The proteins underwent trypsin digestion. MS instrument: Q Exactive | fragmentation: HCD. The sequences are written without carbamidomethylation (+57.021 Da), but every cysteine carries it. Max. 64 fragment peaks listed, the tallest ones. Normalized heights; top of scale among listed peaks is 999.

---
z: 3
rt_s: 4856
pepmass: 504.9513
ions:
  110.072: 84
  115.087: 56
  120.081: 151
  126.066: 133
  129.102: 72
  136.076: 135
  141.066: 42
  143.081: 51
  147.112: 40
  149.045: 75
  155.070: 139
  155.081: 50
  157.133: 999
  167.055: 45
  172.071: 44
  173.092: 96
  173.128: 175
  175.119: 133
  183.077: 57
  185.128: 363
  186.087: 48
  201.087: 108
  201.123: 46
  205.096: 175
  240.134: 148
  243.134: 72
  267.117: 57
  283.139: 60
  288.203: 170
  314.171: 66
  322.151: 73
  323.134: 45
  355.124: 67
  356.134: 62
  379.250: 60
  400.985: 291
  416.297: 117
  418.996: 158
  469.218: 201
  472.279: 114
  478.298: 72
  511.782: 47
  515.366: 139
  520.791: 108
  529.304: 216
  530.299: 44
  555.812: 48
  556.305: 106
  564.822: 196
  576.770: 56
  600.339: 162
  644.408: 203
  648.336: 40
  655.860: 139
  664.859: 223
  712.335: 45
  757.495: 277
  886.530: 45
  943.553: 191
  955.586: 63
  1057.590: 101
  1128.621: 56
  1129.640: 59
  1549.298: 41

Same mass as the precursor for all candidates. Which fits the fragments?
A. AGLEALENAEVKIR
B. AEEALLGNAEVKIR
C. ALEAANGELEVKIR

C fits best. Matched b and y ions per candidate: 5 for A, 6 for B and 17 for C.

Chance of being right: 99%
Identified fragments:
| m/z | ion |
|---|---|
| 115.087 | AA-CO internal |
| 143.081 | AA internal |
| 157.133 | a2 |
| 172.071 | NG internal |
| 173.092 | EA-CO internal |
| 175.119 | y1 |
| 183.077 | EA-H2O internal |
| 185.128 | b2 |
| 186.087 | AN internal |
| 201.087 | EA internal |
| 243.134 | LE internal |
| 288.203 | y2 |
| 314.171 | b3 |
| 379.250 | y6++ |
| 416.297 | y3 |
| 472.279 | y8++ |
| 515.366 | y4 |
| 520.791 | y9-NH3++ |
| 529.304 | y9++ |
| 555.812 | y10-H2O++ |
| 556.305 | y10-NH3++ |
| 564.822 | y10++ |
| 600.339 | y11++ |
| 644.408 | y5 |
| 655.860 | y12-H2O++ |
| 664.859 | y12++ |
| 757.495 | y6 |
| 886.530 | y7 |
| 943.553 | y8 |
| 1057.590 | y9 |